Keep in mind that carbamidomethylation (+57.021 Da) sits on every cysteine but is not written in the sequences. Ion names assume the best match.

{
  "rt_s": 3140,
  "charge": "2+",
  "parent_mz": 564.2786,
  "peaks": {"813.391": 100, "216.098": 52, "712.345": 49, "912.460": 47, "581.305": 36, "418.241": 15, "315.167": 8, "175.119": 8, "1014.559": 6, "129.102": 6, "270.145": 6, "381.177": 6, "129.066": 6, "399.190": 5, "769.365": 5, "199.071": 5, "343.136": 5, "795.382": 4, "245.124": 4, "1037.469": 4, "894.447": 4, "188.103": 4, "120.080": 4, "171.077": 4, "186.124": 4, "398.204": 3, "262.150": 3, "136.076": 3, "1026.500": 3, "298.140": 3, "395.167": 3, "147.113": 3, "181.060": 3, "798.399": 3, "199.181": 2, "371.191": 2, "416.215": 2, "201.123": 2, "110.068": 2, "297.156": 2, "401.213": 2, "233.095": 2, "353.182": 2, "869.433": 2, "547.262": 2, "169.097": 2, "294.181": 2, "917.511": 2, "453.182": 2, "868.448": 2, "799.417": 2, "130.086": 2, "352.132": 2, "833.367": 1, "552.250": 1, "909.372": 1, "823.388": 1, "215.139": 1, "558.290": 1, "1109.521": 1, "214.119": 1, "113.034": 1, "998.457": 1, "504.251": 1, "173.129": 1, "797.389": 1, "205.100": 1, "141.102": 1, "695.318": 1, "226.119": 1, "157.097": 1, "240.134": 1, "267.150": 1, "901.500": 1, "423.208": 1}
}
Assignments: 129.10: GV-CO internal, 136.08: immonium Y, 157.10: GV internal, 173.13: VT-CO internal, 175.12: y1+, 186.12: NV-CO internal, 188.10: a2+, 199.07: b2-NH3+, 201.12: VT internal, 205.10: TM-CO internal, 214.12: NV internal, 216.10: b2+, 233.10: TM internal, 245.12: y2-NH3+, 262.15: y2+, 297.16: b3-H2O+, 298.14: b3-NH3+, 315.17: b3+, 352.13: MYG internal, 398.20: b4-H2O+, 399.19: b4-NH3+, 401.21: y4-NH3+, 416.22: b4+, 418.24: y4+, 453.18: TMYG internal, 581.31: y5+, 695.32: y6-NH3+, 712.35: y6+, 795.38: y7-H2O+, 813.39: y7+, 894.45: y8-H2O+, 912.46: y8+, 1026.50: y9+
Peptide call: TNVTMYGVSR (0.99)
Calculated monoisotopic mass: 1126.5441 Da | Precursor mass error: -1.3 ppm | Explained intensity: 80% | Bond coverage: 8 of 9 | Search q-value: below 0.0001 | Measured neutral mass: 1126.543 Da | Stretches of unproven order: G7-V8

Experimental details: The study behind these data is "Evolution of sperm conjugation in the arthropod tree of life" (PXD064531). Experimental condition: organism: Cuerna striata; material: spermatostyles (pooled from several males); extract: SDS-PAGE gel slice, in-gel tryptic digest; fraction: gel slice 2. Digestion of the proteins employed trypsin. These spectra were measured on Orbitrap Fusion Lumos.